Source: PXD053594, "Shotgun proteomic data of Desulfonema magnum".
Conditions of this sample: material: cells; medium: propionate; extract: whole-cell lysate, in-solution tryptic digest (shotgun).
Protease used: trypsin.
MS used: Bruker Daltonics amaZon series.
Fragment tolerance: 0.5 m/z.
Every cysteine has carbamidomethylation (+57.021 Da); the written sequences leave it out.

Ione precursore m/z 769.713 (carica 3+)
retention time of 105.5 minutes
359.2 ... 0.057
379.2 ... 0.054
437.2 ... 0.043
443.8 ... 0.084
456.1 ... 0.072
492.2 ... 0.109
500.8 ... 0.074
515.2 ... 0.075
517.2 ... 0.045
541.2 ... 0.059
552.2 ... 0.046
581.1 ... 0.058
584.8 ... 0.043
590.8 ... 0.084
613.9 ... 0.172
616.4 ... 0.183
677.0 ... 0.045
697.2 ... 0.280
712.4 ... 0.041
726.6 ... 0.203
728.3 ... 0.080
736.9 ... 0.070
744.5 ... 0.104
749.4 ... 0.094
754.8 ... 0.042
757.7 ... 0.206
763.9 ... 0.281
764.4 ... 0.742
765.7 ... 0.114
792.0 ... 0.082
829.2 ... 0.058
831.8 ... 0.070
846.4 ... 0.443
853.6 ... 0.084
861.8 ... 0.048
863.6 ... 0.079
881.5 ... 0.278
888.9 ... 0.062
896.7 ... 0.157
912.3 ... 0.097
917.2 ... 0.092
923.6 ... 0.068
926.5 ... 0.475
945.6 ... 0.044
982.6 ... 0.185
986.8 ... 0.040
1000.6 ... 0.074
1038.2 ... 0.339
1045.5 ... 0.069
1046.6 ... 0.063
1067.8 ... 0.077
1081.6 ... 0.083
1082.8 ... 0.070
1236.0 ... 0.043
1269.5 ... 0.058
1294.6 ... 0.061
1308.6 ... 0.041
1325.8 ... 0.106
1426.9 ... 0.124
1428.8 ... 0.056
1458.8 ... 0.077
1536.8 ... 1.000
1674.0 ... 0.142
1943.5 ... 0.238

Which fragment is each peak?
515.2 y5, 616.4 y6, 744.5 y7, 881.5 y8, 982.6 y9, 1081.6 y10, 541.2 y10 2+, 1308.6 y12, 926.5 y17 2+, 613.9 b11 2+, 1325.8 b12, 1426.9 b13, 846.4 b15 2+, 1038.2 b19 2+, 863.6 y8-H2O, 1674.0 b15-H2O, 763.9 parent-H2O 3+, 1082.8 y10 iso1

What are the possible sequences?
RLADEIIGMNLVTHQTGPEGR - firm, 99%

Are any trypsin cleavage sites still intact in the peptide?
The enzyme failed to cut after R1, giving a count of 1.

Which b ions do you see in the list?
b11, b12, b13, b15 and b19.